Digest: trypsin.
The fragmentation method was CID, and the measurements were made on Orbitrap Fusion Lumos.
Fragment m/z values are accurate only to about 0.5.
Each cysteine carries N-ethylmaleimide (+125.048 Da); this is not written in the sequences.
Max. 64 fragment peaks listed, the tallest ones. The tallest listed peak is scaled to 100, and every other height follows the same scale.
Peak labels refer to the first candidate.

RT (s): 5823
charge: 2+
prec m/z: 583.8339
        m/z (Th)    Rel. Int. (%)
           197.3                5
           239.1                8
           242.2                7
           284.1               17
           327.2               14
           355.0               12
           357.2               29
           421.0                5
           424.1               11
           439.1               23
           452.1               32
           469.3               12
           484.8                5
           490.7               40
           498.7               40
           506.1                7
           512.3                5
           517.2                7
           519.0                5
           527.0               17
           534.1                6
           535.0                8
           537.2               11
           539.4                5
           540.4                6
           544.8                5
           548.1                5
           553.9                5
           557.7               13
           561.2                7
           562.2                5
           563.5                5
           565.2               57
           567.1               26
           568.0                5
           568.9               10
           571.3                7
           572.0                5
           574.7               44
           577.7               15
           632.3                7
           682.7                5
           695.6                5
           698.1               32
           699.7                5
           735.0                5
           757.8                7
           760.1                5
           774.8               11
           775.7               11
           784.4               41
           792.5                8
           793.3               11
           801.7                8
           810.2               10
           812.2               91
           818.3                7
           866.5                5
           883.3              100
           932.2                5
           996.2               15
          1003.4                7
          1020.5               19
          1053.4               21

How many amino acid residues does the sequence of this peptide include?
Number of residues: 10.

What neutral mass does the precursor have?
Applying (m/z − 1.00728) × 2 yields 1165.653 Da.

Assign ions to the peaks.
[(357.2, "y3"), (698.1, "y5"), (812.2, "y6"), (883.3, "y7"), (996.2, "y8"), (498.7, "y8++"), (1053.4, "y9"), (527.0, "y9++"), (284.1, "b3"), (355.0, "b4"), (469.3, "b5"), (810.2, "b7"), (1020.5, "b9"), (242.2, "y2-H2O"), (567.1, "y4-H2O"), (452.1, "b5-NH3"), (565.2, "b6-NH3"), (793.3, "b7-NH3"), (1003.4, "b9-NH3"), (327.2, "a4"), (574.7, "precursor-H2O++"), (568.0, "y4-H2O iso1")]

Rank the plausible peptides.
LGLANLCPLK
How sure: secure, 99%